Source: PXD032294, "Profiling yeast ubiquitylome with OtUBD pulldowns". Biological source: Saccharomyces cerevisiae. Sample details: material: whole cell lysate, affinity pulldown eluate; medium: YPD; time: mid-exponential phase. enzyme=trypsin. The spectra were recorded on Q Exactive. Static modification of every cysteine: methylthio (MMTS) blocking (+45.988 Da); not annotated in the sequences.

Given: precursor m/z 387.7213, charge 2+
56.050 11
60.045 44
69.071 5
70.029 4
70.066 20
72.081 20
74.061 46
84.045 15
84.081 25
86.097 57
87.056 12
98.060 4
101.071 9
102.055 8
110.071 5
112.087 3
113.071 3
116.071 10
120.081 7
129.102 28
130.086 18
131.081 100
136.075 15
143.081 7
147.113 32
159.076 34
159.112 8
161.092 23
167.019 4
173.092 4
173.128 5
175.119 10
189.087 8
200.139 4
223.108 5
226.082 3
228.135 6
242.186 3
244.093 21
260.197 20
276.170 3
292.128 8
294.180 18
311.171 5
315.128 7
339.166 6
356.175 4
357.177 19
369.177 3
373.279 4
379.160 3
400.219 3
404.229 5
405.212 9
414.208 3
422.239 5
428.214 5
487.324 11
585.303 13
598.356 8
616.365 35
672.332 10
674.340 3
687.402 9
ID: SAENIIK, probability 99%
Monoisotopic mass: 773.4283 Da | Precursor mass error: -0.3 ppm | Matched intensity: 62% | Cleavages seen: 6 of 6 | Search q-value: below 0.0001 | Organism: Saccharomyces cerevisiae | Precursor neutral mass: 773.428 Da | Residues the ladder does not order: none
What each peak is:
| m/z | ion |
|---|---|
| 147.113 | y1 |
| 260.197 | y2 |
| 373.279 | y3 |
| 487.324 | y4 |
| 616.365 | y5 |
| 687.402 | y6 |
| 159.076 | b2 |
| 129.102 | y1-H2O |
| 130.086 | y1-NH3 |
| 242.186 | y2-H2O |
| 598.356 | y5-H2O |
| 60.045 | a1 |
| 131.081 | a2 |
| 200.139 | internal NI-CO |
| 226.082 | internal EN-H2O |
| 228.135 | internal NI |
| 244.093 | internal EN |
| 315.128 | internal AEN |
| 339.166 | internal ENI-H2O |
| 357.177 | internal ENI |
| 428.214 | internal AENI |
| 84.045 | immonium E-H2O |
| 84.081 | immonium K-NH3 |
| 86.097 | immonium L/I |
| 87.056 | immonium N |
| 102.055 | immonium E |